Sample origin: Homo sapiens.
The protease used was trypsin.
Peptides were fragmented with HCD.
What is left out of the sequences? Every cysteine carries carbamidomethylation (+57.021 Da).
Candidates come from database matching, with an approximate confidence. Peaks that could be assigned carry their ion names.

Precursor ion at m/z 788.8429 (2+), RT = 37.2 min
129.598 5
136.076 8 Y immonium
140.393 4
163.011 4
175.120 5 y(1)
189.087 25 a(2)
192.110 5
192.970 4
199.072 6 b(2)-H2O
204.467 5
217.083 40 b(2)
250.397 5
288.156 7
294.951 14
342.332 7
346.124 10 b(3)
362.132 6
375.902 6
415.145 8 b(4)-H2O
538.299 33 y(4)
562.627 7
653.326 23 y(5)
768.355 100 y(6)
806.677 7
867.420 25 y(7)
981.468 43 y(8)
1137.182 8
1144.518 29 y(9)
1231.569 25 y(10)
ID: SEESYNVN[Deamidated]DYSLR, probability 99%
Mods: deamidation on N8 | Calculated mass: 1575.6689 Da | Mass error: +1.5 ppm | Observed mass: 1575.671 Da | Stretches of unproven order: S1-E2, Y10-L12